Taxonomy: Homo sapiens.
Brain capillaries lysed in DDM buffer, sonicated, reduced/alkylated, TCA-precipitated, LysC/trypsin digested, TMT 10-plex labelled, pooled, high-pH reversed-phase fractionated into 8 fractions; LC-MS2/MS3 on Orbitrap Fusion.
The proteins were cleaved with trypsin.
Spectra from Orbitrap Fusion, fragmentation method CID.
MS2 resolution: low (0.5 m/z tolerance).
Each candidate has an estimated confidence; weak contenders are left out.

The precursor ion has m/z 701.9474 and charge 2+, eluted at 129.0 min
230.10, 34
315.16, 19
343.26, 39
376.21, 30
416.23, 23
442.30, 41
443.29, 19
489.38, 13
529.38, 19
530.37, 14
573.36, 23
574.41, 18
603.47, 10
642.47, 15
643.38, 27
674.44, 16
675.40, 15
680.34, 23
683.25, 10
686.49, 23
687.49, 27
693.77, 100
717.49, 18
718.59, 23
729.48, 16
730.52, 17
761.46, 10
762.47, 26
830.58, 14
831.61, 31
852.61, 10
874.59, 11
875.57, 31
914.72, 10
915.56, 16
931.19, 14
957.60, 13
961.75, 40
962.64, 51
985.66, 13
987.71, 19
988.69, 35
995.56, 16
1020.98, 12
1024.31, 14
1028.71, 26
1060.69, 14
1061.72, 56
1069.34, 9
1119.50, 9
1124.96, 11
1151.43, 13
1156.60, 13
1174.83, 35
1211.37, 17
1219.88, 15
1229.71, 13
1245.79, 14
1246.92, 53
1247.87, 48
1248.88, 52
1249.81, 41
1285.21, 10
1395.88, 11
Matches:
1. [+229.1629]-LVMLNNLK[+229.1629] (prob. 0.99)
Modifications: a TMT 6/10/11-plex tag on the N-terminus and a TMT 6/10/11-plex tag on K8
Chemical formula: C58[13C]8H117N13[15N]2O15S
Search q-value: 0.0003
Measured neutral mass: 1401.880 Da
Order taken from the database: none
Ions assigned: 376.21 is y(1); 489.38 is y(2); 603.47 is y(3); 717.49 is y(4); 830.58 is y(5); 961.75 is y(6); 1060.69 is y(7); 343.26 is b(1); 442.30 is b(2); 573.36 is b(3); 686.49 is b(4); 693.77 is precursor-NH3^2